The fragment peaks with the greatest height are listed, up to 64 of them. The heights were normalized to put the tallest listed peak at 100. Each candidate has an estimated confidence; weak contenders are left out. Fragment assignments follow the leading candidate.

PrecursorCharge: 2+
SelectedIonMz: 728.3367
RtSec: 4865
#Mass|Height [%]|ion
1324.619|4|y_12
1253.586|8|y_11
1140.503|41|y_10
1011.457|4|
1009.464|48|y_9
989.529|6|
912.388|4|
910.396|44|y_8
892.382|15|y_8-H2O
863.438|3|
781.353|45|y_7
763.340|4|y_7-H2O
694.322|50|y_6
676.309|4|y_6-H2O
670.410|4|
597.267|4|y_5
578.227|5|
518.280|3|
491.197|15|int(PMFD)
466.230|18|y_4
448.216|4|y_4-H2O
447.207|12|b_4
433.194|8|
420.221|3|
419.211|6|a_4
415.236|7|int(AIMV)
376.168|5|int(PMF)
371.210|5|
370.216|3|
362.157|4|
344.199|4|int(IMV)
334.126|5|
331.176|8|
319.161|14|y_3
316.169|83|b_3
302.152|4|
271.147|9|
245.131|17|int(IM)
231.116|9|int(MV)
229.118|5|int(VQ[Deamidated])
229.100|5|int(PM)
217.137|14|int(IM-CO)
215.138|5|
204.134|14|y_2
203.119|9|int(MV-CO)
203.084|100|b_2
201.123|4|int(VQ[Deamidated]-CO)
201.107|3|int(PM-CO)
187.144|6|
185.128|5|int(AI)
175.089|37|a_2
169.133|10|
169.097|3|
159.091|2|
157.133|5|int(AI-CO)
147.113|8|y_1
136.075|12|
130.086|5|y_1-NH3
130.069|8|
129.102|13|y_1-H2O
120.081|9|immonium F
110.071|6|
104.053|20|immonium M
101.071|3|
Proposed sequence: MAIMVQ[Deamidated]SPMFDGK [high, 99%]
Precursor error: -1.3 ppm
Intensity explained: 84%
Bond coverage: 12 of 12
Species: Homo sapiens
Precursor neutral mass: 1454.659 Da
Order not fixed by the main ion series: none

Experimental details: organism=Homo sapiens. The sample: method: label-free. Enzymatic digestion was performed using trypsin. The fragments were produced by HCD.